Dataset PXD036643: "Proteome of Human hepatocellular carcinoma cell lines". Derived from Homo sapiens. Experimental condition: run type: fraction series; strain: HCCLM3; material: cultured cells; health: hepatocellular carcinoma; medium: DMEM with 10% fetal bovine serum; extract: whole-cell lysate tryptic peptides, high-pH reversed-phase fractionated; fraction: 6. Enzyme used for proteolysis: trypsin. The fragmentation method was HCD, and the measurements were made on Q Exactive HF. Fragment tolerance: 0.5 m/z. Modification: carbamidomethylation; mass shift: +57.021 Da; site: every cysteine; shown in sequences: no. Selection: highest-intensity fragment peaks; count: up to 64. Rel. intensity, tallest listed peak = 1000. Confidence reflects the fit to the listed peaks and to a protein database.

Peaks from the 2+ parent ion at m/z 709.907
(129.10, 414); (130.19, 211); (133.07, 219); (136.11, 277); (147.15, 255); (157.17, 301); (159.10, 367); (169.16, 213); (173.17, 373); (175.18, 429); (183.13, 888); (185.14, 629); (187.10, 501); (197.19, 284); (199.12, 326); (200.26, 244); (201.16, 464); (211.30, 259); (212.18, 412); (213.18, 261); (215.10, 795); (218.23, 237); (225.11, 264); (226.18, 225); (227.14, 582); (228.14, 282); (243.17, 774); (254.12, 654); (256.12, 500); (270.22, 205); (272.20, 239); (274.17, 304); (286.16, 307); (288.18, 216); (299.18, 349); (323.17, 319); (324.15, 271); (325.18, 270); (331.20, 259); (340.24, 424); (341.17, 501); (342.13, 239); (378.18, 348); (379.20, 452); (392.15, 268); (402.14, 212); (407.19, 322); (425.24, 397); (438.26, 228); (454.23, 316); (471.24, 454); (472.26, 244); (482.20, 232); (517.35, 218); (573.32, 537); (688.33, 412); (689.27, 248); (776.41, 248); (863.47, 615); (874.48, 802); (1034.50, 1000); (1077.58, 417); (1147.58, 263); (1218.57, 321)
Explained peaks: 147.15 (y1 +K), 218.23 (y2 +A), 331.20 (y3 +I), 402.14 (y4 +A), 776.41 (y8), 863.47 (y9 +S), 1077.58 (y11 +TL), 243.17 (b2 +EL), 129.10 (y1-H2O), 225.11 (b2-H2O), 425.24 (b4-H2O), 215.10 (a2)
Candidate peptides: {"ELVTLSSLSSAIAK": 0.99}
Calculated mass: 1417.8028 Da | Intensity explained: 20% | Backbone bonds with an ion: 8 of 13 | Source protein: Fanconi anemia group B protein (FANCB, Q8NB91) | Protein positions: 766-779 | Species: Homo sapiens